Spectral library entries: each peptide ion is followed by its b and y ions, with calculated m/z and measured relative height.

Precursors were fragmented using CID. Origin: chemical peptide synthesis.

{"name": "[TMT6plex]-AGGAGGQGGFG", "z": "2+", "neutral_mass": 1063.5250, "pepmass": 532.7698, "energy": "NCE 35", "mass": [223.108, 280.129, 301.207, 337.151, 465.209, 486.287, 522.231, 543.309, 579.252, 600.330, 728.389, 764.332, 785.410, 842.432], "int": [156, 62, 31, 156, 62, 250, 62, 62, 94, 62, 343, 31, 156, 999], "label": ["y2", "y3", "b1", "y4", "y5", "b4", "y6", "b5", "y7", "b6", "b7", "y10", "b8", "b9"]}

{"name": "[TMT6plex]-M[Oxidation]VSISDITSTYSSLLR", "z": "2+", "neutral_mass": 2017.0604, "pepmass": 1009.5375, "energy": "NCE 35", "mass": [878.449, 991.533, 1027.542, 1140.626, 1342.685, 1542.801, 1641.869], "int": [400, 200, 200, 999, 400, 400, 200], "label": ["b6", "b7", "y9", "y10", "y12", "y14", "y15"]}

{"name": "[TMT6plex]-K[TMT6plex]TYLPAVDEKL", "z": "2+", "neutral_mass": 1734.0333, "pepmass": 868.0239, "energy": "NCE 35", "mass": [337.690, 442.758, 524.290, 566.860, 574.814, 587.428, 603.335, 616.394, 673.908, 688.476, 738.429, 771.425, 802.477, 851.539, 884.509, 1047.572, 1061.676, 1132.713, 1148.620, 1231.781, 1346.808, 1475.851], "int": [20, 10, 10, 70, 20, 30, 50, 70, 160, 150, 150, 40, 999, 929, 10, 10, 10, 70, 40, 40, 40, 30], "label": ["y6++", "y8++", "y9++", "b6++", "y10++", "b1", "y5", "b7++", "b8++", "b2", "b9++", "y7", "b10++", "b3", "y8", "y9", "b5", "b6", "y10", "b7", "b8", "b9"]}